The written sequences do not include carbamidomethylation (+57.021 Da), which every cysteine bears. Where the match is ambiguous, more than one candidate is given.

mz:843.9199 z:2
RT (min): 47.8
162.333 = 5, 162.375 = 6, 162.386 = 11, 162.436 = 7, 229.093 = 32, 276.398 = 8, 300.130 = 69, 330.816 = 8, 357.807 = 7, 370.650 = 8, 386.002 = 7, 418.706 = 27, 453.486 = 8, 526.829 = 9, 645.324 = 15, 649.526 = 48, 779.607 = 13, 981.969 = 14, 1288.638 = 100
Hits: {"NNAVPPPQTYVTEEK": "uncertain, 60%"}
Measured neutral mass: 1685.825 Da
What each peak is:
b2 229.093
b3 300.130
y11 1288.638

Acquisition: The sample analysed here came from Carassius carassius. Recorded for this sample: material: brain; extract: phosphopeptides (TiO2 enrichment). Proteins were subjected to digestion with trypsin. What were the spectra measured on? Q Exactive.